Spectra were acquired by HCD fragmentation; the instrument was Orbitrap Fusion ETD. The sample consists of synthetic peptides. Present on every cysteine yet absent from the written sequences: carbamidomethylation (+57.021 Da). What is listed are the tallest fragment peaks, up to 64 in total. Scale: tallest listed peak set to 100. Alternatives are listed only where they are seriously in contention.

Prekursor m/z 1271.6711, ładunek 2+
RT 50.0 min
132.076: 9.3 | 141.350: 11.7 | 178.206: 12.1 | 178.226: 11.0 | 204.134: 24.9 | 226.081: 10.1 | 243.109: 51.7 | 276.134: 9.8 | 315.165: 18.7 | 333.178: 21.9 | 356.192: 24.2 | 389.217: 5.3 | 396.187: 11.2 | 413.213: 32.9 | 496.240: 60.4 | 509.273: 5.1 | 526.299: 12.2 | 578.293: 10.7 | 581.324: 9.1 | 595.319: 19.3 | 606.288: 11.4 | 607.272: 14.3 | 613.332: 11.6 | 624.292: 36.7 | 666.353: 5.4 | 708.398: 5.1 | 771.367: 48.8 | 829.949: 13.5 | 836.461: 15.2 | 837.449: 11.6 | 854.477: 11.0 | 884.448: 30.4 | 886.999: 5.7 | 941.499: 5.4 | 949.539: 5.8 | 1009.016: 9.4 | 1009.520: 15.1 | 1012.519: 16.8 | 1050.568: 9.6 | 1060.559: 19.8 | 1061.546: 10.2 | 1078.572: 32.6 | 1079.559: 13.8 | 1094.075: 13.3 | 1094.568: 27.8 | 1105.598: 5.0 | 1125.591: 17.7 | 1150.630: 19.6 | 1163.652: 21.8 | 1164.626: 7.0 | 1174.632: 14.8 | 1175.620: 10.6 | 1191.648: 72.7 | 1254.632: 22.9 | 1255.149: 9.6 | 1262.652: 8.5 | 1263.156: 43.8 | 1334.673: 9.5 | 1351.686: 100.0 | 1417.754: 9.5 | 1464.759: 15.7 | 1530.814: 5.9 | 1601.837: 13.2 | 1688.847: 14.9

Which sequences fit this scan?
NQLGLSLQSHLPELQLFQYEGK 0.99

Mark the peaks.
{"y2": 204.13, "b2-NH3": 226.08, "b2": 243.11, "int(FQ)": 276.13, "y3-H2O": 315.17, "y3": 333.18, "b3": 356.19, "int(QLF)": 389.22, "b4-NH3": 396.19, "b4": 413.21, "y4": 496.24, "b5-NH3": 509.27, "b5": 526.30, "int(PELQL)": 581.32, "b6-H2O": 595.32, "y5-H2O": 606.29, "y5-NH3": 607.27, "b6": 613.33, "y5": 624.29, "b7-H2O": 708.40, "y6": 771.37, "b15++": 829.95, "b8-H2O": 836.46, "b8-NH3": 837.45, "b8": 854.48, "y7": 884.45, "b9": 941.50, "y17++": 1009.02, "y17++ M+1": 1009.52, "y8": 1012.52, "a10": 1050.57, "b10-H2O": 1060.56, "b10-NH3": 1061.55, "b10": 1078.57, "b10 M+1": 1079.56, "y19++": 1094.08, "y19++ M+1": 1094.57, "b19++": 1105.60, "y9": 1125.59, "y20++": 1150.63, "a11": 1163.65, "b11-NH3": 1174.63, "b11-NH3 M+1": 1175.62, "b11": 1191.65, "y10": 1254.63, "prec-H2O++": 1262.65, "prec-NH3++": 1263.16, "y11-NH3": 1334.67, "y11": 1351.69, "b13": 1417.75, "y12": 1464.76, "b14": 1530.81, "y13": 1601.84, "y14": 1688.85}

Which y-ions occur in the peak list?
y2, y3, y4, y5, y6, y7, y8, y9, y10, y11, y12, y13, y14, y17, y19 and y20.

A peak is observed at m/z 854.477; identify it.
mz=854.477; ion=b8; description=the first 8 residues (NQLGLSLQ), charge 1+